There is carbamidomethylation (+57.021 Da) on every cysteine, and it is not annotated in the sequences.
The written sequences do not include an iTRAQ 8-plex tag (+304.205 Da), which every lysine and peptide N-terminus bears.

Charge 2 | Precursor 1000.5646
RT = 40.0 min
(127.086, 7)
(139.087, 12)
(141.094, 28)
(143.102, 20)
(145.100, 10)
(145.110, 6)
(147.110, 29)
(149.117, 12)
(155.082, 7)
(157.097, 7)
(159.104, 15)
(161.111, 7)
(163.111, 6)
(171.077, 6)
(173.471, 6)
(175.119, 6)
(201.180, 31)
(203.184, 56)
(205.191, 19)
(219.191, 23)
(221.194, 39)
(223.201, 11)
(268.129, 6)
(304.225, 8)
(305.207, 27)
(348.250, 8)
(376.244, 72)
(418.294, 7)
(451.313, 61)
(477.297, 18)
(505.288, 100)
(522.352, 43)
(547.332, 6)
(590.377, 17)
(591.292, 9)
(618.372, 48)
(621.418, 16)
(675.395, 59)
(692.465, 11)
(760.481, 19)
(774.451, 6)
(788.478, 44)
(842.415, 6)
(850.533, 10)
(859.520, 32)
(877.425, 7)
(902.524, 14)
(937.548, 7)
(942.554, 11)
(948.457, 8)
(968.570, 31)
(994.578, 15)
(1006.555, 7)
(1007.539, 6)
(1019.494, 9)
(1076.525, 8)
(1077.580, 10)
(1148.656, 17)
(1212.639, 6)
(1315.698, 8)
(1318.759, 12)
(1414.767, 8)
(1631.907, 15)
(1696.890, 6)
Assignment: AEIGIAM[Oxidation]GSGTAVAK
Chance of being right: 99%
Not ruled out: none
Modifications: oxidation on M7
Formula: C72[13C]14H150N22[15N]2O27S
Precursor mass error: -4.3 ppm
Share of listed intensity explained: 56%
Cleavages seen: 13 of 14
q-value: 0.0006
Stretches of unproven order: G10-T11
Matched peaks: b2 (505.288) | b1 (376.244) | y1 (451.313) | b4 (675.395) | b3 (618.372) | b5 (788.478) | y2 (522.352) | b6 (859.520) | p-CH4SO^2 (968.570) | a5 (760.481) | a2 (477.297) | a3 (590.377) | y10-CH4SO (1148.656) | y3 (621.418) | y8 (994.578) | y12-CH4SO (1318.759) | b7-CH4SO (942.554) | y4 (692.465) | y6 (850.533) | a1 (348.250) | b13-CH4SO (1414.767) | b7 (1006.555) | y7 (937.548) | y10 (1212.639)

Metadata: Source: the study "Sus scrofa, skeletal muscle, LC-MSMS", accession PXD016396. Species of origin: Sus scrofa domesticus. The sample: run type: fraction series; strain: Duroc x Landrace x Large White crossbred; material: longissimus dorsi skeletal muscle; multiplexed diets: control (1.31% lysine), lysine deficiency (0.83% lysine), lysine rescue, pooled reference; fraction: 14. Proteolysis was carried out with trypsin. How were the spectra acquired? On Orbitrap Fusion, using HCD.